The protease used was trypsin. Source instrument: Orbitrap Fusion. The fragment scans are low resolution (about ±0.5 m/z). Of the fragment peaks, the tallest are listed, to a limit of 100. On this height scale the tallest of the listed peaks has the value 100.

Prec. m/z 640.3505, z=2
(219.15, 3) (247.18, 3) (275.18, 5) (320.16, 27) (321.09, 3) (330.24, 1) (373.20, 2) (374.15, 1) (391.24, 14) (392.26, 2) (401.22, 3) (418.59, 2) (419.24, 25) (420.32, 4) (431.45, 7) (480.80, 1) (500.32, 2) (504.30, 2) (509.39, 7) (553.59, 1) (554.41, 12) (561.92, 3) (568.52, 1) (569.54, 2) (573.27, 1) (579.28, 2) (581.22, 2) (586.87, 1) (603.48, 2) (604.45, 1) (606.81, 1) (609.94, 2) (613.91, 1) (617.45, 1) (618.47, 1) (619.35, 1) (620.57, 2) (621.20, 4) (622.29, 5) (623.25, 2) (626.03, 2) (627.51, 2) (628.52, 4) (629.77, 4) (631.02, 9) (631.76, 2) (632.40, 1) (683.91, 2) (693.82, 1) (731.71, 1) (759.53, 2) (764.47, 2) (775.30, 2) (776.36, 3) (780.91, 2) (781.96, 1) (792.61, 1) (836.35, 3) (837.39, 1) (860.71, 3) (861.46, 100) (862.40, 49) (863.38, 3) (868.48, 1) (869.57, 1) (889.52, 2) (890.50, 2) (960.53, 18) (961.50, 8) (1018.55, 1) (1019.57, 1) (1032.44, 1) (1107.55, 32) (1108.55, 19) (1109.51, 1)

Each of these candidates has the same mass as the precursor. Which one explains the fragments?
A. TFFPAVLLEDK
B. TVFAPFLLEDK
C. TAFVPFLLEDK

The peptide is TAFVPFLLEDK (C). Count the b and y ions that match: 6 for A, 10 for B and 15 for C.

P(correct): 99%
Peak labels: y7 (861.46) | y7 13C (862.40) | y9 (1107.55) | b3 (320.16) | b4 (419.24) | y9 13C (1108.55) | y8 (960.53) | y3 or a4 (391.24) | y9 2+ (554.41) | precursor-H2O 2+ (631.02) | y8 13C (961.50) | y7 2+ (431.45) | b4 13C (420.32) | b4-H2O (401.22) | b7 (776.36) | y4 (504.30) | y6 (764.47) | b8 (889.52)